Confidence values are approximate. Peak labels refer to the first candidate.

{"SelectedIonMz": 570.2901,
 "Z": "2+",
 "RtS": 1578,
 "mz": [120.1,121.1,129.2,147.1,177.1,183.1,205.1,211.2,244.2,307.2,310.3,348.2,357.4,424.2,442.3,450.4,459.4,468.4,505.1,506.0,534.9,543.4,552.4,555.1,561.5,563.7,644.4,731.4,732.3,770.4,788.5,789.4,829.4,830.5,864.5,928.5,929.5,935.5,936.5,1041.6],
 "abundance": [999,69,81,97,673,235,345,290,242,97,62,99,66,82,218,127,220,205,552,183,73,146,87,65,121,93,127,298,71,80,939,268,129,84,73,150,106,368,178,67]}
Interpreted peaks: 147.1 [y1] | 244.2 [y2] | 442.3 [y4] | 543.4 [y5] | 644.4 [y6] | 731.4 [y7] | 788.5 [y8] | 935.5 [y9] | 468.4 [y9^2] | 205.1 [b2] | 129.2 [y1-H2O] | 357.4 [y7-H2O^2] | 770.4 [y8-H2O] | 459.4 [y9-H2O^2] | 177.1 [a2] | 561.5 [parent-H2O^2] | 120.1 [imm(F)] | 732.3 [y7+i] | 789.4 [y8+i] | 936.5 [y9+i]
Top hit: GFFGSTTPTPK
Estimated confidence: near certain
PTMs: none; Chemical formula: C53H78N12O16; Calculated mass: 1138.5659 Da; Error: -0.2 ppm; Organism: Ruminiclostridium cellulolyticum; Neutral mass: 1138.566 Da; Order not shown by the fragments: G1-F2, P8-T9

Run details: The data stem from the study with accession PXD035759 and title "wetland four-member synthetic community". Sample details: organism: Ruminiclostridium cellulolyticum + Desulfovibrio vulgaris + Methanospirillum hungatei + Methanosaeta concilii; strain: H10 + Hildenborough + JF-1 + GP6; material: cells (quad-culture cell pellet); medium: modified VM medium with 10 g/L cellulose. Protease for the digest: trypsin. Spectra were acquired by HCD fragmentation; the instrument was LTQ Orbitrap Elite. Low-resolution MS/MS; allow 0.5 m/z on fragment masses.